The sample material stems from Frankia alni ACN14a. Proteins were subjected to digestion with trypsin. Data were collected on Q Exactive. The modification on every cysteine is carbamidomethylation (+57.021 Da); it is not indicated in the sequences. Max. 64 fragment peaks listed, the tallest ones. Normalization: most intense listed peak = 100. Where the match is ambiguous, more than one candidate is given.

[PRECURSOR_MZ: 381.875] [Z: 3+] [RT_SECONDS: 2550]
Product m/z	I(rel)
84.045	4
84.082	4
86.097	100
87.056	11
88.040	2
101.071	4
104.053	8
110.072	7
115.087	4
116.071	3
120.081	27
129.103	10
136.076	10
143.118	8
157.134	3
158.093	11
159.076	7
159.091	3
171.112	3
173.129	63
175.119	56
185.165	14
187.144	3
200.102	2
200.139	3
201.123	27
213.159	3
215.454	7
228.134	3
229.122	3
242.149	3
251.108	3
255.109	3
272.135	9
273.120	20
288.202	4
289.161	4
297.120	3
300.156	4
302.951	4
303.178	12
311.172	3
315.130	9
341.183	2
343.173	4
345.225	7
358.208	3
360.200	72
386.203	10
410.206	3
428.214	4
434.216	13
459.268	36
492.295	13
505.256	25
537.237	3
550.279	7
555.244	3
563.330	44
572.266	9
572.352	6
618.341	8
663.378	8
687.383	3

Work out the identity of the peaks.
175.12 → y1 +R
289.16 → y2 +N
360.20 → y3 +A
459.27 → y4 +V
572.35 → y5 +L
687.38 → y6 +D
159.08 → b2 +TG
273.12 → b3 +N
386.20 → b4 +L
572.27 → b6 +AD
158.09 → y1-NH3
272.14 → y2-NH3
343.17 → y3-NH3
255.11 → b3-H2O
555.24 → b6-NH3
358.21 → a4
143.12 → internal VA-CO
171.11 → internal VA
185.17 → internal LV-CO
200.14 → internal NL-CO
213.16 → internal LV
228.13 → internal NL
300.16 → internal LAD
86.10 → imm(L/I)
87.06 → imm(N)
88.04 → imm(D)

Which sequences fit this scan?
TGNLADLVANR (0.99)

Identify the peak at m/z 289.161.
At m/z 289.161 the ion is y2, which denotes the last 2 residues (NR), charge 1+.

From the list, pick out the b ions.
b2, b3, b4 and b6.